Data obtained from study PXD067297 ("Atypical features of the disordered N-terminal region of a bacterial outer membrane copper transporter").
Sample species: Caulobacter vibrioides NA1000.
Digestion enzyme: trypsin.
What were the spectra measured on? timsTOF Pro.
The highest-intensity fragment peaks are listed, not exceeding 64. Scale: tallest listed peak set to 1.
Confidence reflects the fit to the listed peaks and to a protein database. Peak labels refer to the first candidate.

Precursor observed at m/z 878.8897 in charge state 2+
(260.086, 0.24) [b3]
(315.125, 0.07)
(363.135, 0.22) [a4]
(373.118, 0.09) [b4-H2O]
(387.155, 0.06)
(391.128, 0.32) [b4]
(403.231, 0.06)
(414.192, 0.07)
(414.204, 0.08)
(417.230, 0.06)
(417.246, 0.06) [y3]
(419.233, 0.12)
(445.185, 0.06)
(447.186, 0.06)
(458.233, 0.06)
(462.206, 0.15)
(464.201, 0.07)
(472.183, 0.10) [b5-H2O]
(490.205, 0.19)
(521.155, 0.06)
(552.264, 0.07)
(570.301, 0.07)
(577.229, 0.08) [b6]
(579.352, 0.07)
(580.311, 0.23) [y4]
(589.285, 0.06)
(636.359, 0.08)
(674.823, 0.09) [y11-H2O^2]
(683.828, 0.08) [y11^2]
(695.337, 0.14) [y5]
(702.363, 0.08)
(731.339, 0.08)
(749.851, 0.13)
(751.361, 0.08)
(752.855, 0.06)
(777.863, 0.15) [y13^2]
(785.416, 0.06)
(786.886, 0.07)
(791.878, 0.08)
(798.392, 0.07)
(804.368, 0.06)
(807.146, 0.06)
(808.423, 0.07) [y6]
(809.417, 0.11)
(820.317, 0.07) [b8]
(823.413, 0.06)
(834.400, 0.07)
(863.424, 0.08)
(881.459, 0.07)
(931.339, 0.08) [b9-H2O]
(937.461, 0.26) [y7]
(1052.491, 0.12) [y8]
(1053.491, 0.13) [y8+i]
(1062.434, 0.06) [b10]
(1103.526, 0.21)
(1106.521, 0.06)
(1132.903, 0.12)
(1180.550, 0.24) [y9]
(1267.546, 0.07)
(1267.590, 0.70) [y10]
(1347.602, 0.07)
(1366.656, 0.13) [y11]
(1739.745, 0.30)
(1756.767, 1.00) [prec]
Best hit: SDGMVSQDELDYLER 0.99
PTMs: none | Precursor error: +1.5 ppm | Share of listed intensity explained: 57% | Bond coverage: 11 of 14 | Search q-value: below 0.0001 | Organism: Caulobacter vibrioides | Precursor neutral mass: 1755.765 Da | Residues whose order the peaks leave open: S1-D2, L13-R15